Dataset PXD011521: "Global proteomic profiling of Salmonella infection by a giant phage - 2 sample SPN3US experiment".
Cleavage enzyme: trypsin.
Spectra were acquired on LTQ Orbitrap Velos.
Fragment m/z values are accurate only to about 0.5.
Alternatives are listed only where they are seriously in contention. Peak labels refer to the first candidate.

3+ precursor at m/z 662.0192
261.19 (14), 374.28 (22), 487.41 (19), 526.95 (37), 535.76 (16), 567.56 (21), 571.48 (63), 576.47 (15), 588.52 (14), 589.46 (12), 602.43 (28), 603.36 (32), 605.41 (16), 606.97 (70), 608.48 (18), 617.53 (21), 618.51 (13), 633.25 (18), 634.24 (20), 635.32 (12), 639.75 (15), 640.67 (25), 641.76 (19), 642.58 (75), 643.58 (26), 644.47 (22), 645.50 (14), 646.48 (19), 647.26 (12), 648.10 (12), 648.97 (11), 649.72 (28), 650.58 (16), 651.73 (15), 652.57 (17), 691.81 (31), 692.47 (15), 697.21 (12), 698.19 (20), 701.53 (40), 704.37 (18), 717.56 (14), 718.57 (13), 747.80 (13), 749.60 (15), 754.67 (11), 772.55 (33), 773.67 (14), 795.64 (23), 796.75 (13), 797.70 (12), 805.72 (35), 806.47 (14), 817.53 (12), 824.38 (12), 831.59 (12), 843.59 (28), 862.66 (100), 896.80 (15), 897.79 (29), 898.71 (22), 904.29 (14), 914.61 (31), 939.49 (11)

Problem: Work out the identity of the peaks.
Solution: y2 (261.19) | y3 (374.28) | y4 (487.41) | b10-H2O 2+ (526.95) | b10 2+ (535.76) | b11 2+ (571.48) | y5 (602.43) | b5 (603.36) | b12 2+ (606.97) | b13 2+ (642.58) | y14 2+ or b14 2+ (691.81) | y6 (701.53) | b15 2+ (749.60) | y7 (772.55) | y7 isotope (773.67) | y8 (843.59) | y9 (914.61) | b9-H2O (939.49)

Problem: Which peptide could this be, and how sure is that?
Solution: M[+15.9949]NNNLPIGSIAAAVDLLNK (prob. 99%)

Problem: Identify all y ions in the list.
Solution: y2, y3, y4, y5, y6, y7, y8 and y9.

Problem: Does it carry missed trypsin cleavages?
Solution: Zero missed sites.

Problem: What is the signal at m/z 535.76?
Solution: Assignment for m/z 535.76: b10 2+, i.e. the first 10 residues (MNNNLPIGSI), charge 2+.